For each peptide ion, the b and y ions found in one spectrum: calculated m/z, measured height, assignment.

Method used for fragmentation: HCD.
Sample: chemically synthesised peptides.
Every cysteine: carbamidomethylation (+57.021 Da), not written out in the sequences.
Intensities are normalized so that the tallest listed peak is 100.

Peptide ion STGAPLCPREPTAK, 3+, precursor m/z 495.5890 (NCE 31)
147.113; 10 "y1" | 189.087; 14 "b2" | 218.150; 4 "y2" | 246.108; 8 "b3" | 317.146; 3 "b4" | 319.198; 1 "y3" | 399.727; 1 "y7(2+)" | 416.250; 6 "y4"
470.737; 1 "b9(2+)" | 479.742; 7 "y8(2+)" | 527.282; 1 "b6" | 536.284; 6 "y9(2+)" | 545.293; 1 "y5" | 584.811; 100 "y10(2+)" | 620.329; 11 "y11(2+)" | 634.309; 1 "b12(2+)"
648.840; 45 "y12(2+)" | 669.827; 1 "b13(2+)" | 699.364; 3 "y13(2+)" | 701.394; 1 "y6" | 798.447; 13 "y7" | 940.467; 1 "b9" | 958.477; 9 "y8" | 1071.562; 4 "y9"
1168.614; 2 "y10"

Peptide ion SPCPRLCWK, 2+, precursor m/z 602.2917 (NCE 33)
147.113; 60 "y1" | 185.092; 31 "b2" | 333.192; 29 "y2" | 345.123; 19 "b3" | 430.234; 4 "y6(2+)" | 436.199; 9 "b7(2+)" | 493.223; 12 "y3" | 510.249; 34 "y7(2+)"
558.776; 55 "y8(2+)" | 598.277; 8 "b5" | 606.307; 4 "y4" | 711.361; 6 "b6" | 762.408; 6 "y5" | 859.461; 100 "y6" | 871.391; 36 "b7" | 1019.491; 42 "y7"
1057.471; 17 "b8" | 1116.544; 5 "y8"

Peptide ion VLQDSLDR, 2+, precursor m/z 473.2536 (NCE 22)
175.119; 15 "y1" | 213.160; 49 "b2" | 341.218; 12 "b3" | 367.177; 46 "y6(2+)" | 403.230; 5 "y3" | 423.719; 27 "y7(2+)" | 456.245; 8 "b4" | 490.262; 13 "y4"
605.289; 47 "y5" | 733.348; 100 "y6" | 846.432; 11 "y7"

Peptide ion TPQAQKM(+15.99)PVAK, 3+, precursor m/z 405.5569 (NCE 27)
147.113; 18 "y1" | 199.108; 14 "b2" | 207.639; 3 "y4(2+)" | 218.150; 27 "y2" | 281.157; 3 "y5(2+)" | 317.218; 7 "y3" | 327.166; 11 "b3" | 345.204; 6 "y6(2+)"
414.271; 71 "y4" | 444.752; 23 "y8(2+)" | 449.726; 3 "b8(2+)" | 508.781; 23 "y9(2+)" | 526.262; 13 "b5" | 557.308; 100 "y10(2+)" | 561.307; 29 "y5" | 654.357; 16 "b6"
689.401; 6 "y6" | 817.460; 3 "y7" | 888.497; 7 "y8"

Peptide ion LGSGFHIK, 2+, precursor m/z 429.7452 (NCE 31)
147.113; 10 "y1" | 171.113; 24 "b2" | 258.145; 3 "b3" | 260.197; 7 "y2" | 272.666; 1 "y4(2+)" | 301.176; 2 "y5(2+)" | 344.692; 11 "y6(2+)" | 356.692; 1 "b7(2+)"
373.203; 8 "y7(2+)" | 397.256; 11 "y3" | 544.324; 5 "y4" | 599.294; 23 "b6" | 601.346; 14 "y5" | 688.378; 35 "y6" | 712.378; 2 "b7" | 745.399; 100 "y7"

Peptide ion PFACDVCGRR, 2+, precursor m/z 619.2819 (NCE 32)
175.119; 100 "y1" | 245.128; 62 "b2" | 316.166; 37 "b3" | 324.174; 30 "y5(2+)" | 381.687; 6 "y6(2+)" | 388.242; 6 "y3" | 461.703; 10 "y7(2+)" | 476.196; 9 "b4"
497.221; 35 "y8(2+)" | 548.272; 8 "y4" | 570.755; 50 "y9(2+)" | 647.341; 56 "y5" | 762.368; 9 "y6" | 993.435; 14 "y8" | 1063.445; 27 "b9" | 1140.504; 6 "y9"

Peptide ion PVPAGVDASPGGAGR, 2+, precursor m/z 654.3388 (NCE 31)
175.119; 2 "y1" | 197.128; 13 "b2" | 365.218; 1 "b4" | 417.220; 2 "y5" | 514.273; 11 "y6" | 556.278; 100 "y13(2+)" | 601.305; 10 "y7" | 605.812; 4 "y14(2+)"
672.342; 10 "y8" | 787.369; 18 "y9" | 886.438; 3 "y10" | 943.459; 14 "y11" | 1014.496; 6 "y12" | 1111.549; 21 "y13"

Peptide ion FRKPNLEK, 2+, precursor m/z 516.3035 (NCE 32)
147.113; 73 "y1" | 276.155; 26 "y2" | 304.177; 19 "b2" | 322.187; 3 "b5(2+)" | 378.729; 12 "b6(2+)" | 389.239; 11 "y3" | 432.272; 23 "b3" | 442.769; 3 "y7(2+)"
443.251; 58 "b7(2+)" | 503.282; 3 "y4" | 529.325; 2 "b4" | 600.335; 16 "y5" | 643.367; 30 "b5" | 756.452; 43 "b6" | 885.494; 100 "b7"